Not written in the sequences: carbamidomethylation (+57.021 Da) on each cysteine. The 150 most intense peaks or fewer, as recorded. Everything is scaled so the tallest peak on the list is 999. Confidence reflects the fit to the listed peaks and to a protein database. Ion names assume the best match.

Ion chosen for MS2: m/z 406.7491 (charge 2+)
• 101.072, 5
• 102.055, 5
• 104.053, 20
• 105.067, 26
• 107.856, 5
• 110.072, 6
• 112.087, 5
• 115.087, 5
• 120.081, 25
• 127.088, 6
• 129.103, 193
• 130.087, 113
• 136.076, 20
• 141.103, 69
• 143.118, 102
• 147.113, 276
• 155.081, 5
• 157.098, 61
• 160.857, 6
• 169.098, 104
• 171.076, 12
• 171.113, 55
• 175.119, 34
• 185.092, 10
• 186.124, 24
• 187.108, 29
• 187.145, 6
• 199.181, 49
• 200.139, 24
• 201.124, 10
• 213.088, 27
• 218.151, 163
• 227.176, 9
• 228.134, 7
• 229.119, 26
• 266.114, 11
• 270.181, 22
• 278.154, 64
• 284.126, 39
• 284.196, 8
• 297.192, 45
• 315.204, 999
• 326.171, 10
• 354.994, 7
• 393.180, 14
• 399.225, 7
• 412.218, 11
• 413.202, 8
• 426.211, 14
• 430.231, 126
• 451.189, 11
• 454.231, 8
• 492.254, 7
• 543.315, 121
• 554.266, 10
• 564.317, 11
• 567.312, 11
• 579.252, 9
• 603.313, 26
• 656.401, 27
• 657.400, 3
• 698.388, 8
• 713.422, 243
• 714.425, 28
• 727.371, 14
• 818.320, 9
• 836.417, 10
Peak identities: {"147.11": "y1 +K", "218.15": "y2 +A", "315.20": "y3 +P", "430.23": "y4 +D", "543.32": "y5 +I", "656.40": "y6 +I", "713.42": "y7 +G", "157.10": "b2 +VG", "270.18": "b3 +I", "130.09": "y1-NH3", "200.14": "y2-H2O", "201.12": "y2-NH3", "297.19": "y3-H2O", "412.22": "y4-H2O", "413.20": "y4-NH3", "129.10": "a2", "141.10": "int. PA-CO", "143.12": "int. GI-CO", "169.10": "int. PA", "171.11": "int. GI", "185.09": "int. DP-CO", "199.18": "int. II-CO", "213.09": "int. DP", "227.18": "int. II", "229.12": "int. ID", "284.13": "int. DPA", "284.20": "int. GII", "326.17": "int. IDP", "399.23": "int. GIID", "657.40": "y6 isotope", "714.43": "y7 isotope"}
Putative peptide: VGIIDPAK (firm, 99%)
Molecular formula: C37H65N9O11
Calculated mass: 811.4804 Da
Error: +4.0 ppm
Matched intensity: 86%
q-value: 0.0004
Precursor neutral mass: 811.484 Da

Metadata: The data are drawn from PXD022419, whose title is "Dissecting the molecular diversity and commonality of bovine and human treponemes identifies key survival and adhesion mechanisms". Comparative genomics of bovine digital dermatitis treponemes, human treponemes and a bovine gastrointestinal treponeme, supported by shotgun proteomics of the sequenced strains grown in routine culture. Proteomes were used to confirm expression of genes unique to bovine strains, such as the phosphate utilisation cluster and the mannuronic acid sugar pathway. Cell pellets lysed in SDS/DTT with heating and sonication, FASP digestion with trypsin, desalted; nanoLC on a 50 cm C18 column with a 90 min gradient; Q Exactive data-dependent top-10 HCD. Sample conditions: organism: Treponema sp. T19; material: cell pellet. Peptides were generated by digestion with trypsin. Measured on Q Exactive.